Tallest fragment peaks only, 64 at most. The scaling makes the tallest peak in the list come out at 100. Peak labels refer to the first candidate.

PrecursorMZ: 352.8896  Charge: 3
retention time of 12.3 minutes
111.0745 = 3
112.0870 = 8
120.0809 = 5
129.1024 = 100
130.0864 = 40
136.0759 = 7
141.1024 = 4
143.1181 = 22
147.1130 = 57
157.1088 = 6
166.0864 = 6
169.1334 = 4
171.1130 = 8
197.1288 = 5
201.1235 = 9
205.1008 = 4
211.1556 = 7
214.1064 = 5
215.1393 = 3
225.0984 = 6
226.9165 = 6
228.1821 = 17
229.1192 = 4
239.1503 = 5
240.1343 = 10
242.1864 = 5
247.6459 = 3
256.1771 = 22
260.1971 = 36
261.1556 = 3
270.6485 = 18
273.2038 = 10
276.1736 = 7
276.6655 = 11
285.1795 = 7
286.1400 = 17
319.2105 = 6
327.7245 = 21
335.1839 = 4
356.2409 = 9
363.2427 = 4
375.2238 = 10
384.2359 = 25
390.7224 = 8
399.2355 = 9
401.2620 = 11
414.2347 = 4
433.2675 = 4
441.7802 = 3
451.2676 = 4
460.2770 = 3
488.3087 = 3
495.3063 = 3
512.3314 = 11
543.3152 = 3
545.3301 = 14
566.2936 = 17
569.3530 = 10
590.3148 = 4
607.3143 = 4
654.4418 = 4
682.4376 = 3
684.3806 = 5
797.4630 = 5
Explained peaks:
mz,ion
112.09,imm R-NH3
120.08,b2-NH3++
129.10,y1-H2O
130.09,y1-NH3
143.12,internal-GI-CO
147.11,y1
171.11,internal-GI
201.12,internal-ID-CO
228.18,a2
229.12,internal-ID
239.15,b2-NH3
242.19,y2-H2O
256.18,b2
260.20,y2
276.17,b5-H2O++
276.67,b5-NH3++
285.18,b5++
286.14,internal-GID
356.24,a3
375.22,y3
384.24,b3
390.72,b7-NH3++
399.24,b7++
414.23,internal-KGID
488.31,y4
495.31,b4-NH3
512.33,b4
545.33,y5
569.35,b5
654.44,a6
682.44,b6
797.46,b7
Peptide: RVQKGIDLK (very strong, 99%)
Theoretical neutral mass: 1055.6451 Da
Matched intensity: 71%
Cleavages seen: 7 of 8
Protein match: Enolase (O02654)
Position in protein: 328-336
Neutral mass: 1055.647 Da
Order not shown by the fragments: R1-V2

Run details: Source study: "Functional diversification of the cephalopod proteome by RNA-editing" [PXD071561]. This one is from Doryteuthis pealeii. Protein digestion was performed with trypsin. Instrument: Orbitrap Exploris 480; fragmentation: HCD.